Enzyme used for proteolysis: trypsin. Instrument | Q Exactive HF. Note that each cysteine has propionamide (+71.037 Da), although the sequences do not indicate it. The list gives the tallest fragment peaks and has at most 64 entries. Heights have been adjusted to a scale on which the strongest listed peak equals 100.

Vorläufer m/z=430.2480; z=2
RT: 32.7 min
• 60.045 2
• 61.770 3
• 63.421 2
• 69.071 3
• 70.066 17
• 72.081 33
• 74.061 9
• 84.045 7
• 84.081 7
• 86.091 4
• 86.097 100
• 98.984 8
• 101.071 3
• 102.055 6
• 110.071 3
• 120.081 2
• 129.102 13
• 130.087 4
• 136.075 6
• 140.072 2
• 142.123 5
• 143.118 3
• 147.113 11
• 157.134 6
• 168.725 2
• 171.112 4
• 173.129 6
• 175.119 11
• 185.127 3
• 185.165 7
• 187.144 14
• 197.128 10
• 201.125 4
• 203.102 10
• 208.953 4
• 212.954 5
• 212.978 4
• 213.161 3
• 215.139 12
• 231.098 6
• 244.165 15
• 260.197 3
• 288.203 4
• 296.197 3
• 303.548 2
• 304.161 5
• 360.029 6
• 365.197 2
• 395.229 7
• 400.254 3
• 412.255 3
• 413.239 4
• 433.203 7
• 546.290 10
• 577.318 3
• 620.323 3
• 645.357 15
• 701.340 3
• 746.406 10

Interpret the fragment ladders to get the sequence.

A neutral mass of 858.481 Da follows from the precursor at m/z 430.2480 with charge 2+.

Take water plus a proton (19.018) as the start and read the y series from the C-terminus:
y1 175.119: +156.101 = R
y2 304.161: +129.042 = E
y3 433.203: +129.042 = E
y4 546.290: +113.087 = L/I
y5 645.357: +99.067 = V
y6 746.406: +101.049 = T
Step from the last y ion to MH+: 113.08 = L/I

The matched peptide reads ITVLEER and has a calculated mass of 858.481 Da. The ladders do not distinguish L from I.

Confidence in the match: firm
Explained peaks:
imm V: 72.081
imm T: 74.061
imm E-H2O: 84.045
imm L/I: 86.097
imm E: 102.055
int. TV-CO: 173.129
y1: 175.119
int. VL-CO: 185.165
a2: 187.144
b2-H2O: 197.128
int. TV: 201.125
int. VL: 213.161
b2: 215.139
b3-H2O: 296.197
y2: 304.161
y6-NH3^2: 365.197
y3: 433.203
y4: 546.290
y5: 645.357
y6: 746.406